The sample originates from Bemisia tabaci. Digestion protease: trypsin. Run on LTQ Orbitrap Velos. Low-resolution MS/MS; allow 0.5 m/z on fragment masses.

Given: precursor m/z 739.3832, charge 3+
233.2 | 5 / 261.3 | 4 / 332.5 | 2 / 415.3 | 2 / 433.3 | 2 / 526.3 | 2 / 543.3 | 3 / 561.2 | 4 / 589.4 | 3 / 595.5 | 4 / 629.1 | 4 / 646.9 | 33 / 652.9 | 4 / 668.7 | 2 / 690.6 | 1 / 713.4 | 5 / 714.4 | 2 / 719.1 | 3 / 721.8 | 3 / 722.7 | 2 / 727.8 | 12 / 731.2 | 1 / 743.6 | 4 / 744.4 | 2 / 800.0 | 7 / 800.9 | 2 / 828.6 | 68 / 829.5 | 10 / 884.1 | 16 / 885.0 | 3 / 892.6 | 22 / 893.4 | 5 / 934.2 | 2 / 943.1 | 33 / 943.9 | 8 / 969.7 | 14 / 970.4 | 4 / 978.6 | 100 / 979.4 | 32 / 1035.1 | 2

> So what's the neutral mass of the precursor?
2215.128 Da [(m/z − 1.00728) × 3].

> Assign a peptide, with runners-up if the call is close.
FIATQGLPSVVEFNHETAQK (confidence 99%)

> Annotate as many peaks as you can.
233.2	a2
261.3	b2
433.3	b4
561.2	b5
595.5	y16^3+
629.1	y17^3+
646.9	y18-H2O^3+
652.9	y18^3+
800.0	y14^2+
828.6	b8 or y15^2+
892.6	y16^2+
943.1	y17^2+
969.7	y18-H2O^2+
978.6	y18^2+

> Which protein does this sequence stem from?
Protein disulfide-isomerase (BEMITA_LOCUS9406, A0A9P0AFJ2), residues 227 to 246.

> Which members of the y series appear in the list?
y14, y16, y17 and y18.

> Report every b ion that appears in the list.
b2, b4 and b5.